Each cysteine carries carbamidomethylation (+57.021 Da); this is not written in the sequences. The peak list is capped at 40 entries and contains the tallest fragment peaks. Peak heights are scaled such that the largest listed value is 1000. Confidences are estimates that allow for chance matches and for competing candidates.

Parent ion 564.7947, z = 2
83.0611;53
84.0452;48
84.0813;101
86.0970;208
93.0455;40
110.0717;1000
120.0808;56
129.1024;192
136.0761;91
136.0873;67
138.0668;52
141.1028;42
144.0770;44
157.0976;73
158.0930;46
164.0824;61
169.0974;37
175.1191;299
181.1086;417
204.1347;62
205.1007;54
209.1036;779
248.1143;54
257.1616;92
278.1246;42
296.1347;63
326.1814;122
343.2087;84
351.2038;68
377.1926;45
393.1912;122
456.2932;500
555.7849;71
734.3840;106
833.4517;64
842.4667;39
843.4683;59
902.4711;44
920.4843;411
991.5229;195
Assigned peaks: 175.1191 -> y1, 343.2087 -> y3, 456.2932 -> y4, 734.3840 -> y6, 833.4517 -> y7, 920.4843 -> y8, 991.5229 -> y9, 209.1036 -> b2, 296.1347 -> b3, 158.0930 -> y1-NH3, 326.1814 -> y3-NH3, 902.4711 -> y8-H2O, 278.1246 -> b3-H2O, 377.1926 -> b4-H2O, 181.1086 -> a2, 555.7849 -> prec-H2O++, 141.1028 -> internal PA-CO, 169.0974 -> internal PA, 86.0970 -> immonium L/I, 110.0717 -> immonium H, 136.0761 -> immonium Y
Top candidate: HASVYDLPAR, probability 0.99
Molecular formula: C50H77N15O15 | Calculated mass: 1127.5724 Da | Precursor mass error: +2.2 ppm | Share of listed intensity explained: 78% | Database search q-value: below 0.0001 | Protein match: Phosphoglycerate kinase (pgk, A0ABY6I3F0) | Protein positions: 158-167 | Protein's organism: Streptomyces peucetius

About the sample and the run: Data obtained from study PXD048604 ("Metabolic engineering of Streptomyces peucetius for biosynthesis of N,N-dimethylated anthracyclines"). Origin (species): Streptomyces peucetius subsp. caesius. Digestion: trypsin. Acquisition: HCD on Q Exactive HF.